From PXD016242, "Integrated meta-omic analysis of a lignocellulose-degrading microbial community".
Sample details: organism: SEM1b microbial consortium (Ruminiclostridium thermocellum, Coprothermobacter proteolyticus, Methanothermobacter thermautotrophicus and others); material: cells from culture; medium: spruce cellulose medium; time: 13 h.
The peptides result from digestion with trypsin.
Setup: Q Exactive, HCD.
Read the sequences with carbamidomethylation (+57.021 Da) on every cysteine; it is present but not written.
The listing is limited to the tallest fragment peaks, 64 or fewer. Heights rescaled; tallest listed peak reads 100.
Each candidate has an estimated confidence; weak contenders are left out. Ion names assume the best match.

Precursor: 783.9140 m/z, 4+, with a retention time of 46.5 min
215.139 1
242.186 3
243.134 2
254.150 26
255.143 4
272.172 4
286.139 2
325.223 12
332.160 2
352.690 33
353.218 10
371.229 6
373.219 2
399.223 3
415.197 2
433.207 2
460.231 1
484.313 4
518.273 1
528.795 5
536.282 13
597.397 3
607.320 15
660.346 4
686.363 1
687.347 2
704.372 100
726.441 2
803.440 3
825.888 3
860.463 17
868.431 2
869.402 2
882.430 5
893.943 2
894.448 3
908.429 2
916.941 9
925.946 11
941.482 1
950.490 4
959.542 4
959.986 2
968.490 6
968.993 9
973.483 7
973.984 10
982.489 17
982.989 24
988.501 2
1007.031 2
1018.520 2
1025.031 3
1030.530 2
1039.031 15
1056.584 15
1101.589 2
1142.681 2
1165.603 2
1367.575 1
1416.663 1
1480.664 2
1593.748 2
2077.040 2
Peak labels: 215.139 (internal EI-CO); 242.186 (b2); 243.134 (internal EI); 254.150 (internal PVG); 255.143 (y2-NH3); 272.172 (y2); 332.160 (internal PAY); 352.690 (y6²⁺); 353.218 (b3-H2O); 371.229 (b3); 373.219 (y3); 433.207 (internal PAYT); 484.313 (b4); 518.273 (y4-H2O); 528.795 (y10²⁺); 536.282 (y4); 597.397 (b5); 607.320 (y5); 686.363 (y6-H2O); 687.347 (y6-NH3); 704.372 (y6); 726.441 (b6); 803.440 (y7); 825.888 (b13²⁺); 860.463 (y8); 882.430 (b14²⁺); 916.941 (b15-H2O²⁺); 925.946 (b15²⁺); 973.483 (b16-H2O²⁺); 973.984 (b16-H2O²⁺ 13C); 982.489 (b16²⁺); 982.989 (b16²⁺ 13C); 988.501 (b8); 1039.031 (b17²⁺); 1056.584 (y10); 1165.603 (b20²⁺); 2077.040 (b17)
Interpretation: IKEILEM[Oxidation]DEDDRFISLIPVGVPAYTPR - almost certain, 99%
Modified residues: oxidation on M7
Molecular formula: C141H226N34O44S
Calculated mass: 3131.6213 Da
Intensity explained: 83%
Backbone bonds with an ion: 18 of 26
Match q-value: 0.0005
Protein: Nitroreductase (Cthe_3037, A3DJV4)
Taxon: Acetivibrio thermocellus